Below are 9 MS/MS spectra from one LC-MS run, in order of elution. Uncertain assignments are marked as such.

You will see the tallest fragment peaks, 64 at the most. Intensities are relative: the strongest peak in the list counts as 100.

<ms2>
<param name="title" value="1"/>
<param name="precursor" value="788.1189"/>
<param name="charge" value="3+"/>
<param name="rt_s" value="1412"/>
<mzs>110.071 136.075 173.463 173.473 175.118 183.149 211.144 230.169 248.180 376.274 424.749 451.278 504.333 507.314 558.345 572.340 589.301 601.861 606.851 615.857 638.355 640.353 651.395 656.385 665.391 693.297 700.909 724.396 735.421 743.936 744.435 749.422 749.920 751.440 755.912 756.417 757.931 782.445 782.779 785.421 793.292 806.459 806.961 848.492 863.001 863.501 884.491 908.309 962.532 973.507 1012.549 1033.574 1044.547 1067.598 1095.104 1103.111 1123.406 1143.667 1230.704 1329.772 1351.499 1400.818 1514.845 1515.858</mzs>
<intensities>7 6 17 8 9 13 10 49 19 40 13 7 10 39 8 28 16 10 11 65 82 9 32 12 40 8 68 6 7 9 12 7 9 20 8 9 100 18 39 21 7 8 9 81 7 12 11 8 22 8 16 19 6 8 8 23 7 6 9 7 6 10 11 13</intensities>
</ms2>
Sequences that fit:
- (tmt)-QK(tmt)E(cam)LESVANPIMMK(tmt) | medium, 70%
- something else | very low, 30%
Peak assignments:
376.274,y1
507.314,y2
638.355,y3
751.440,y4
848.492,y5
424.749,y5^2
962.532,y6
1033.574,y7
451.278,b3^2
1143.667,b5
572.340,b5^2
1230.704,b6
615.857,b6^2
1329.772,b7
665.391,b7^2
1400.818,b8
700.909,b8^2
1514.845,b9
757.931,b9^2
806.459,b10^2
863.001,b11^2
606.851,b6-H2O^2
656.385,b7-H2O^2
749.422,b9-NH3^2
782.445,parent-NH3^3
183.149,int. PI-CO
211.144,int. PI
230.169,cleaved tag
749.920,b9-NH3^2 isotope
782.779,parent-NH3^3 isotope
806.961,b10^2 isotope
863.501,b11^2 isotope
1515.858,b9 isotope

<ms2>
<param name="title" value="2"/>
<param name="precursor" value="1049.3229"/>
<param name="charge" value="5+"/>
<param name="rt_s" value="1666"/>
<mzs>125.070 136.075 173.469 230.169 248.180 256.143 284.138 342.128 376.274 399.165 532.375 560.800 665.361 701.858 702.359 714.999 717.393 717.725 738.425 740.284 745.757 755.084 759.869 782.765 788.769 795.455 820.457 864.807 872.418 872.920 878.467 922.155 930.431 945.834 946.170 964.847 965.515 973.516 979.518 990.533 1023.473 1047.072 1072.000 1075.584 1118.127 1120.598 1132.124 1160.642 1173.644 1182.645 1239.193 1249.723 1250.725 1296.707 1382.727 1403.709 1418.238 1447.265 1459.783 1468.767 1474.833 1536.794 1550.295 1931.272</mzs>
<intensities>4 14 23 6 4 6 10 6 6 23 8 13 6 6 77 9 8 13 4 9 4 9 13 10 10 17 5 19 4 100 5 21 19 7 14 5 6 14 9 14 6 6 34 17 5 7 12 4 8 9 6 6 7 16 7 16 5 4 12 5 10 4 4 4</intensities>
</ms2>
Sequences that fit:
- (tmt)-VYREEFK(tmt)PTQGGEIGITLN(deam)GDATYPWDPEDPADIEAC(cam)DRK(tmt) with an M+1 precursor | fairly high, 90%
PTMs: a TMT 6/10/11-plex tag on the N-terminus, a TMT 6/10/11-plex tag on K7, deamidation on N19, carbamidomethylation on C37 and a TMT 6/10/11-plex tag on K40; Protein's organism: Chaetomium thermophilum
Peak assignments:
376.274,y1
532.375,y2
878.467,y5
1120.598,y7
560.800,y7^2
1403.709,y10
702.359,y10^2
759.869,y11^2
872.920,y13^2
930.431,y14^2
1023.473,y15^2
1072.000,y16^2
714.999,y16^3
990.533,b13^2
1047.072,b14^2
1075.584,b15^2
717.393,b15^3
1132.124,b16^2
755.084,b16^3
1182.645,b17^2
788.769,b17^3
1239.193,b18^2
1296.707,b19^2
864.807,b19^3
1382.727,b21^2
922.155,b21^3
1418.238,b22^2
945.834,b22^3
1468.767,b23^2
979.518,b23^3
1550.295,b24^2
1173.644,b17-H2O^2
256.143,int. PW-CO
284.138,int. PW
342.128,int. DPE
399.165,int. PWD
740.284,int. PWDPED
136.075,Imm-Y
230.169,cleaved tag
717.725,b15^3 isotope
946.170,b22^3 isotope

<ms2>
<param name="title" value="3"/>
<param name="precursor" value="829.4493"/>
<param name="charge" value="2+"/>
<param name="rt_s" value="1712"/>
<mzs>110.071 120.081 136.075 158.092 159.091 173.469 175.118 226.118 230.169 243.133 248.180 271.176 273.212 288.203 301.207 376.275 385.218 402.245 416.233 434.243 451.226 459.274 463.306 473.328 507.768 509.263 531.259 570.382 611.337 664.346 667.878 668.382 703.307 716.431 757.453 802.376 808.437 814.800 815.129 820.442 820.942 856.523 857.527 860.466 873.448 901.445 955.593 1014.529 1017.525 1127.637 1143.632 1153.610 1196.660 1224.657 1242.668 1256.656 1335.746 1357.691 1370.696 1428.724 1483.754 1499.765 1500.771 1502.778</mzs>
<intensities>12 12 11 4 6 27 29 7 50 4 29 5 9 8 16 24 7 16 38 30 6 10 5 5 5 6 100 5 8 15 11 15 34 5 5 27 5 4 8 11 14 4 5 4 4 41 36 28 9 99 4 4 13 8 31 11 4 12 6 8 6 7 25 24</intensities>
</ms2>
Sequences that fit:
- (tmt)-ADN(deam)GDVVLLENLR | high, 99%
PTMs: a TMT 6/10/11-plex tag on the N-terminus and deamidation on N3; Precursor error: -2.7 ppm; Protein's organism: Chaetomium thermophilum
Peak assignments:
175.118,y1
288.203,y2
402.245,y3
757.453,y6
856.523,y7
955.593,y8
1127.637,y10
1242.668,y11
1357.691,y12
301.207,b1
416.233,b2
531.259,b3
703.307,b5
802.376,b6
901.445,b7
1014.529,b8
1256.656,b10
1370.696,b11
158.092,y1-NH3
271.176,y2-NH3
385.218,y3-NH3
1224.657,y11-H2O
273.212,a1
873.448,a7
820.442,parent-H2O^2
820.942,parent-NH3^2
243.133,int. LE
230.169,cleaved tag

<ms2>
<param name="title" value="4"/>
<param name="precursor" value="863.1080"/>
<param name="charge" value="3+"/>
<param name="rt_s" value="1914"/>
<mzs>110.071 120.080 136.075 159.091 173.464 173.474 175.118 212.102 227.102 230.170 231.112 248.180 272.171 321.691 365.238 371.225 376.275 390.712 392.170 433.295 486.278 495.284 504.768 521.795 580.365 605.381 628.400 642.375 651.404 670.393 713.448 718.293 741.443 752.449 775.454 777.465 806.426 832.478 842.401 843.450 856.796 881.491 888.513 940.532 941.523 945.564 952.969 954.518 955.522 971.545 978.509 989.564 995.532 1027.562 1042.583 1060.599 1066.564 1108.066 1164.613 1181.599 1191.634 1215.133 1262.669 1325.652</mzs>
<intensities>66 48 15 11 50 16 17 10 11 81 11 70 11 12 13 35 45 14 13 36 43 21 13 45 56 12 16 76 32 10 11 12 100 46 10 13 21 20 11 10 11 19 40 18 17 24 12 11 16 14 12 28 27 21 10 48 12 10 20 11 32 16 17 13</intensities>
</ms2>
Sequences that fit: unassigned

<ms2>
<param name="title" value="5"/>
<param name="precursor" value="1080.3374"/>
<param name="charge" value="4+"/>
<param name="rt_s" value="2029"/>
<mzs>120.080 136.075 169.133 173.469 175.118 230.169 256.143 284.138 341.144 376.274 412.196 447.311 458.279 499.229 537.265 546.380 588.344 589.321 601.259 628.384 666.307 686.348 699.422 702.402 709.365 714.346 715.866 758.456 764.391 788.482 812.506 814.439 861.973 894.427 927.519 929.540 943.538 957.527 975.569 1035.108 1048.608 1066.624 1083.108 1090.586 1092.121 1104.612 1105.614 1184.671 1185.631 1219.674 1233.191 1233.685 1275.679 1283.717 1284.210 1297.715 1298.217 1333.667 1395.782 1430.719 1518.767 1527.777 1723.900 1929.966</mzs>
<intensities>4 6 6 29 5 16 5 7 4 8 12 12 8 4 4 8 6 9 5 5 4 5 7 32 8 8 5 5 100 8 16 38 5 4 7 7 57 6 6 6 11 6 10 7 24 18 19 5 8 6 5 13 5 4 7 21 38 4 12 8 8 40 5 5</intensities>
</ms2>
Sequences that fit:
- (tmt)-IDMLPTGLDETIK(tmt)PLSPWQPVPPNEYIPEAQTLR with an M+1 precursor | high, 99%
PTMs: a TMT 6/10/11-plex tag on the N-terminus and a TMT 6/10/11-plex tag on K13; Protein's organism: Chaetomium thermophilum
Peak assignments:
175.118,y1
588.344,y5
814.439,y7
927.519,y8
1090.586,y9
1333.667,y11
1430.719,y12
715.866,y12^2
1527.777,y13
764.391,y13^2
1723.900,y15
458.279,b2
589.321,b3
702.402,b4
957.527,b7
1185.631,b9
943.538,b13^2
1048.608,b15^2
1092.121,b16^2
1233.685,b18^2
1297.715,b19^2
1395.782,b21^2
1083.108,b16-H2O^2
256.143,int. PW-CO
284.138,int. PW
341.144,int. PNE
412.196,int. PWQ
499.229,int. SPWQ
601.259,int. PPNEY
709.365,int. PLSPWQ
714.346,int. PPNEYI
136.075,Imm-Y
230.169,cleaved tag
1298.217,b19^2 isotope

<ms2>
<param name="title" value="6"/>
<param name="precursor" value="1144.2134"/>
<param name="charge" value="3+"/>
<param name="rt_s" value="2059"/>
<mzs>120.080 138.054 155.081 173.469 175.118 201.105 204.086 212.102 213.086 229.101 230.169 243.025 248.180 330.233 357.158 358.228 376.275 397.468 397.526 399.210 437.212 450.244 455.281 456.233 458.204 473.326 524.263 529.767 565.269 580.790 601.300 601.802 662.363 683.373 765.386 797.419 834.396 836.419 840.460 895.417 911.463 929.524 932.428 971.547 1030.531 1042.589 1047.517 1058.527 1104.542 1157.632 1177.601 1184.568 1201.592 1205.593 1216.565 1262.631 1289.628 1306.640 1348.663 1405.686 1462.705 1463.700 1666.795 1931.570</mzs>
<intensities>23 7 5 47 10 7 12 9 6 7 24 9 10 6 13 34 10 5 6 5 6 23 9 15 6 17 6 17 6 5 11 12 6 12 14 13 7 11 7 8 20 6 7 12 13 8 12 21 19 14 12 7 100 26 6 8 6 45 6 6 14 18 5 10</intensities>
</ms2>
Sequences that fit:
- (tmt)-GAPPMNNFFTPMQTGFGGFPGPNASLDQFR with an M+1 precursor | high, 98%
PTMs: a TMT 6/10/11-plex tag on the N-terminus; Protein's organism: Chaetomium thermophilum
Peak assignments:
175.118,y1
450.244,y3
565.269,y4
765.386,y6
836.419,y7
1047.517,y9
524.263,y9^2
1104.542,y10
1201.592,y11
601.300,y11^2
1348.663,y12
1405.686,y13
1462.705,y14
1666.795,y16
358.228,b2
455.281,b3
683.373,b5
797.419,b6
911.463,b7
1058.527,b8
1205.593,b9
1306.640,b10
1184.568,y11-NH3
330.233,a2
1030.531,a8
1177.601,a9
155.081,int. PG
201.105,int. PM-CO
212.102,int. PN
229.101,int. PM
357.158,int. PMQ
437.212,int. PGPNA
458.204,int. TPMQ
120.080,Imm-F
230.169,cleaved tag
601.802,y11^2 isotope
1463.700,y14 isotope

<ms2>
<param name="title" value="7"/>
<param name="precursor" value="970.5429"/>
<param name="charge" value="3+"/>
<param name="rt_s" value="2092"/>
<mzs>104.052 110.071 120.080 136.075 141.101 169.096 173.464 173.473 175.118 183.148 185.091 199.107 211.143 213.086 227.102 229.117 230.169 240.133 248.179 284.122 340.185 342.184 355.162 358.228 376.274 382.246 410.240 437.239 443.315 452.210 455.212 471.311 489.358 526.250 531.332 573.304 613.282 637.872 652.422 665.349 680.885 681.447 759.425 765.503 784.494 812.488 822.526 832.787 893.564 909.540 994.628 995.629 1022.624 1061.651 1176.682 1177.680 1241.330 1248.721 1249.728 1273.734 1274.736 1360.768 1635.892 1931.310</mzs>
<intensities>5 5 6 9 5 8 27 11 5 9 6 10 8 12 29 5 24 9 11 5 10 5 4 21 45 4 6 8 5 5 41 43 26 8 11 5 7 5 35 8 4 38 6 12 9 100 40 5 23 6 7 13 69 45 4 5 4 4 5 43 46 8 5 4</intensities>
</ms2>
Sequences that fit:
- (tmt)-QLPLMPLPELDASPDPAAGLYIK(tmt) with an M+2 precursor | fairly high, 90%
PTMs: a TMT 6/10/11-plex tag on the N-terminus and a TMT 6/10/11-plex tag on K23; Protein's organism: Chaetomium thermophilum
Peak assignments:
376.274,y1
489.358,y2
652.422,y3
765.503,y4
822.526,y5
893.564,y6
1061.651,y8
531.332,y8^2
1176.682,y9
1273.734,y10
1360.768,y11
680.885,y11^2
358.228,b1
471.311,b2
681.447,b4
812.488,b5
909.540,b6
1022.624,b7
1248.721,b9
443.315,a2
784.494,a5
994.628,a7
141.101,int. PA-CO
169.096,int. PA
183.148,int. LP-CO
185.091,int. SP
199.107,int. PE-CO
211.143,int. LP
213.086,int. PD
227.102,int. PE
229.117,int. LD
240.133,int. PAA
284.122,int. DPA
340.185,int. LPE
342.184,int. PLM
355.162,int. DPAA
410.240,int. PAAGL
437.239,int. PLPE
452.210,int. PDPAA
455.212,int. PELD
526.250,int. PELDA
573.304,int. PAAGLY
613.282,int. PELDAS
665.349,int. PLPELD
104.052,Imm-M
136.075,Imm-Y
230.169,cleaved tag
995.629,a7 isotope
1177.680,y9 isotope
1249.728,b9 isotope
1274.736,y10 isotope

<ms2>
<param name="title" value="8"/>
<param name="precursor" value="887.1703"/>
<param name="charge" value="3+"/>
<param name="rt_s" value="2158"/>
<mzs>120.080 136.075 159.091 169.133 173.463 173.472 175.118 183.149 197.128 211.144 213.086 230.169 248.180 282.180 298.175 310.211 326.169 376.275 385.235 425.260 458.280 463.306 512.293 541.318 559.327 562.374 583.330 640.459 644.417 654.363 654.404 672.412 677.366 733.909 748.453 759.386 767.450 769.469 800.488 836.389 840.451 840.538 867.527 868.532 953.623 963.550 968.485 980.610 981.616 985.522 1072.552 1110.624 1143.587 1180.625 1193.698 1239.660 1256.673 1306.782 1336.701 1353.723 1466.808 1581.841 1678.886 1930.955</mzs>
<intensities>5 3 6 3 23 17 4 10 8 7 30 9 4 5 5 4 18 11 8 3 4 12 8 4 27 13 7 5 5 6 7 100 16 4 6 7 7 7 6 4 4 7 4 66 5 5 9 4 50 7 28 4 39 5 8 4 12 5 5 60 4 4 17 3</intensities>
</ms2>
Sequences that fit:
- (tmt)-DLTIPVIPDLPIASW(diox)LAASHLR | fairly high, 90%
PTMs: a TMT 6/10/11-plex tag on the N-terminus and dioxidation on W15; Precursor error: -2.1 ppm; Protein's organism: Chaetomium thermophilum
Peak assignments:
175.118,y1
425.260,y3
512.293,y4
583.330,y5
654.363,y6
767.450,y7
985.522,y8
1072.552,y9
1143.587,y10
1256.673,y11
1353.723,y12
677.366,y12^2
1466.808,y13
733.909,y13^2
1581.841,y14
1678.886,y15
458.280,b2
559.327,b3
672.412,b4
769.469,b5
868.532,b6
981.616,b7
1193.698,b9
1306.782,b10
968.485,y8-NH3
1336.701,y12-NH3
541.318,b3-H2O
654.404,b4-H2O
644.417,a4
840.538,a6
953.623,a7
169.133,int. PV-CO
183.149,int. IP-CO
197.128,int. PV
211.144,int. IP
213.086,int. PD
282.180,int. PIA
310.211,int. IPV
326.169,int. IPD
159.091,Imm-W
230.169,cleaved tag

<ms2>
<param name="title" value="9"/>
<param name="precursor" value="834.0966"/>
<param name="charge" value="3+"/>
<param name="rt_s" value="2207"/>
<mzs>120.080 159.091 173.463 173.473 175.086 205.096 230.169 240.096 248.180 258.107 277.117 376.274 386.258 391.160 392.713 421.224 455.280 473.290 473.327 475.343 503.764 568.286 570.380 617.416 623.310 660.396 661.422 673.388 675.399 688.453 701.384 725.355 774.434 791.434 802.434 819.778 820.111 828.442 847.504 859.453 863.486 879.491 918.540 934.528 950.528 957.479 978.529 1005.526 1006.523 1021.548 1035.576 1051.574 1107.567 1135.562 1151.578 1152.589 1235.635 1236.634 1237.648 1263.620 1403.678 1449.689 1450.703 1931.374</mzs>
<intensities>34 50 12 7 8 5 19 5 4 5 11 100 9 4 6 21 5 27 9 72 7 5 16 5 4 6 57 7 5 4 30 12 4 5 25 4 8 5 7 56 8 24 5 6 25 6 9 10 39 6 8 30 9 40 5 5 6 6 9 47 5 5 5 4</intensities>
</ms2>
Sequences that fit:
- (tmt)-GVSPMTGFEQWTAW(diox)WVK(tmt) | fairly high, 90%
PTMs: a TMT 6/10/11-plex tag on the N-terminus, dioxidation on W14 and a TMT 6/10/11-plex tag on K17; Precursor error: +0.7 ppm; Protein's organism: Chaetomium thermophilum
Peak assignments:
376.274,y1
475.343,y2
661.422,y3
879.491,y4
950.528,y5
1051.574,y6
1237.648,y7
386.258,b2
473.290,b3
701.384,b5
802.434,b6
859.453,b7
1006.523,b8
1135.562,b9
1263.620,b10
1449.689,b11
455.280,b3-H2O
673.388,a5
774.434,a6
978.529,a8
1107.567,a9
205.096,int. GF
240.096,int. EQ-H2O
258.107,int. EQ
277.117,int. FE
391.160,int. TAW(diox)
120.080,Imm-F
159.091,Imm-W
230.169,cleaved tag
1450.703,b11 isotope

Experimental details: Organism: Thermochaetoides thermophila. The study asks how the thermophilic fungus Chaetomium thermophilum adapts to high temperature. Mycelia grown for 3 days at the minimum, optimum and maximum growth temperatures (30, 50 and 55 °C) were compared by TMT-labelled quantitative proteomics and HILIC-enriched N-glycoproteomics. Conditions of this sample: strain: CGMCC 3.17990; material: mycelium; medium: CCM medium; time: 3 days growth; temperature: 30, 50 and 55 °C mixed in one TMT set; fraction: 10. Proteolytic enzyme: trypsin. The fragmentation method was HCD, and the measurements were made on Q Exactive Plus.